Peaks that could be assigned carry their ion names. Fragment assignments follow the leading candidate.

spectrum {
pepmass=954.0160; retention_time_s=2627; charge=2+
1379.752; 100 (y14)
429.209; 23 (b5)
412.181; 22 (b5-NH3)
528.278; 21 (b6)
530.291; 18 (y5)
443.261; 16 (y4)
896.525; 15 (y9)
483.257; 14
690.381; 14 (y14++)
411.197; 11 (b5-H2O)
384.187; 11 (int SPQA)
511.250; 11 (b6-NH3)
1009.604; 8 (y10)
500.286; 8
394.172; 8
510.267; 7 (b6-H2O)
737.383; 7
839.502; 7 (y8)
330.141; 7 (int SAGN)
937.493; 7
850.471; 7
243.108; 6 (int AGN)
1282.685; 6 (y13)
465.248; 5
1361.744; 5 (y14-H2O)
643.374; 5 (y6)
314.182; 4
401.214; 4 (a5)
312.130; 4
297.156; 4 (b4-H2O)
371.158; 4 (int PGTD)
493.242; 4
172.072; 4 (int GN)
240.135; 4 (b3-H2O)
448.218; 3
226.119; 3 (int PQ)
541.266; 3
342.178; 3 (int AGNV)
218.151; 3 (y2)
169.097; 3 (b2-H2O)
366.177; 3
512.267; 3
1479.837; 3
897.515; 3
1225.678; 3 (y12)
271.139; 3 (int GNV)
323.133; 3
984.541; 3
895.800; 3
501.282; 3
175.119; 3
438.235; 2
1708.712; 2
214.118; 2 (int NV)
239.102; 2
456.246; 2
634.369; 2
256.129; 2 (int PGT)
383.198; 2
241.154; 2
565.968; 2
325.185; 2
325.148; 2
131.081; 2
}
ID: VSAGNVPGTDLGPVISPQAK (high, 99%)
Elemental formula: C83H139N23O28
Error: +0.8 ppm
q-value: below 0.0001
Protein: Probable methylmalonate-semialdehyde/malonate-semialdehyde dehydrogenase [acylating], mitochondrial (LOC103509607, A0A3Q0ITV5)
Protein's organism: Diaphorina citri
Order not fixed by the main ion series: V1-N5, T9-D10, P13-V14, P17-Q18, A19-K20

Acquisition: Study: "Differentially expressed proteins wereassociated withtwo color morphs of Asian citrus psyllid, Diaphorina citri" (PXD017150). Sample: Diaphorina citri. Whole psyllids cryoground, TCA/acetone precipitation, urea/TEAB resuspension, DTT reduction, MMTS alkylation, trypsin digestion, MCX SPE cleanup; LC-MS/MS on a Q Exactive. The proteins underwent trypsin digestion. Measured on Q Exactive.